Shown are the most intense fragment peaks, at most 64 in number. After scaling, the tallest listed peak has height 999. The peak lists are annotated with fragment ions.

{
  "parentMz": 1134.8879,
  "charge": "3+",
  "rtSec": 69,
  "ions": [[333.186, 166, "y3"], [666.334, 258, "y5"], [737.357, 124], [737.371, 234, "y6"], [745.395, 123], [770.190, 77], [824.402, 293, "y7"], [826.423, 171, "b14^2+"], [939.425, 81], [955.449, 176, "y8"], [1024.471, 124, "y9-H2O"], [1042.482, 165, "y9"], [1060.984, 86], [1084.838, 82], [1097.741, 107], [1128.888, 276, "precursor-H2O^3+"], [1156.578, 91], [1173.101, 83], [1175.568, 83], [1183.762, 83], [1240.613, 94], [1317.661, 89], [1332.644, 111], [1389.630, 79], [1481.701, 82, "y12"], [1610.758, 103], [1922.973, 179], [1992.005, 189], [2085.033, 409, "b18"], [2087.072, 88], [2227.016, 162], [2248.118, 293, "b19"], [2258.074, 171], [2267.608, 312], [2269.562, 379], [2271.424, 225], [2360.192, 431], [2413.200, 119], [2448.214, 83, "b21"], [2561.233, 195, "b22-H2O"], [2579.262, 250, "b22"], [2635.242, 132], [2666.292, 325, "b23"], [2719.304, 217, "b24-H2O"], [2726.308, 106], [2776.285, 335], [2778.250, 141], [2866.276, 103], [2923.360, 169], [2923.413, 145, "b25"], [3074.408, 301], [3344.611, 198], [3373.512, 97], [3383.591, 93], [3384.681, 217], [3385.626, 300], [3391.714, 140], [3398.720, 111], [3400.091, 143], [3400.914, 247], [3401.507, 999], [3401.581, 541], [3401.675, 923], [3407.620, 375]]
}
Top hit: IAQLINEQIAHEQYAAQYYLSMSAWFSAR
Probability correct: 90%
Mods: none | Theoretical neutral mass: 3401.6503 Da | Mass error: -2.5 ppm | Explained intensity: 29% | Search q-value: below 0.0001 | Protein: Ferritin (D1631_01025, A0A3M7LD18) | Organism: Chryseobacterium nematophagum | Residues the ladder does not order: I1-Y14, A15-Q17, S27-R29

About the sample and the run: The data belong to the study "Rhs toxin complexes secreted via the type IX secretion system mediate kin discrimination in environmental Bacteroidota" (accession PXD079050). Biological source: Chryseobacterium nematophagum. The peptides come from proteins digested with trypsin. MS instrument: timsTOF HT.